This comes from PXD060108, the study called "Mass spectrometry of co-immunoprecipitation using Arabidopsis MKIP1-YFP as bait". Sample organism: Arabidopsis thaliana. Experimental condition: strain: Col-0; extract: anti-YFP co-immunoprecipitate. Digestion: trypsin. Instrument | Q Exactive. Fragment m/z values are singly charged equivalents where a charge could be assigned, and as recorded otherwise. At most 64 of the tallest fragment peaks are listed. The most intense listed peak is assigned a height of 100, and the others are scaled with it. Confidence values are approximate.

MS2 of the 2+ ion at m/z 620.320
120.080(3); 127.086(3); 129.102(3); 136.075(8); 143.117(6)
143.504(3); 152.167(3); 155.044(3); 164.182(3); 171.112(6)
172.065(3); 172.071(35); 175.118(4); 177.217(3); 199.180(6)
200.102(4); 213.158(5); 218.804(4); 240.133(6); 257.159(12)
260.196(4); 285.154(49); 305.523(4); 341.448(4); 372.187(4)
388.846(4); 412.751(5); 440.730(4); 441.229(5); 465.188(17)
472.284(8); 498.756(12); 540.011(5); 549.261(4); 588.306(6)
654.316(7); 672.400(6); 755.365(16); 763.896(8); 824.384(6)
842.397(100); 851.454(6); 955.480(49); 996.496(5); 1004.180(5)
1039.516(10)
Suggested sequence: GNLISTTTYGGR
Estimated confidence: 99%
Monoisotopic mass: 1238.6255 Da
Explained intensity: 60%
Bonds covered: 6 of 11
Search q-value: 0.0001
Precursor neutral mass: 1238.625 Da
Identified fragments:
136.075 → immonium Y
155.044 → b2-NH3
172.071 → b2
175.118 → y1
257.159 → a3
285.154 → b3
654.316 → y6
755.365 → y7
824.384 → y8-H2O
842.397 → y8
955.480 → y9